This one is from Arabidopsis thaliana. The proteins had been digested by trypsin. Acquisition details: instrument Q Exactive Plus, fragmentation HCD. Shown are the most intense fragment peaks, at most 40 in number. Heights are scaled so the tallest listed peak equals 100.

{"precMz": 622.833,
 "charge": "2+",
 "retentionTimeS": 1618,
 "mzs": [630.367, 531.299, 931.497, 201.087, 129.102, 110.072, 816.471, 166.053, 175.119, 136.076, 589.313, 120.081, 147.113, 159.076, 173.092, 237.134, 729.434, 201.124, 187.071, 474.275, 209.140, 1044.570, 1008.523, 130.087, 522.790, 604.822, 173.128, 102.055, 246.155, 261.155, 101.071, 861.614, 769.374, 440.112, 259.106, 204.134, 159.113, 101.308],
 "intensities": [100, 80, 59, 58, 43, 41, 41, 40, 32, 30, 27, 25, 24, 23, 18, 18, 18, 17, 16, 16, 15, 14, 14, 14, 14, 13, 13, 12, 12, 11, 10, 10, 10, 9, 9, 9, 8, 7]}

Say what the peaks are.
175.119 -> y1 +R, 474.275 -> y3 +GK[GG], 531.299 -> y4 +G, 630.367 -> y5 +V, 729.434 -> y6 +V, 816.471 -> y7 +S, 931.497 -> y8 +D, 1044.570 -> y9 +I, 522.790 -> y9++, 201.087 -> b2 +AE, 173.092 -> a2, 102.055 -> imm. E

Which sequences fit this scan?
AEIDSVVGGK[GG]R, probability 99%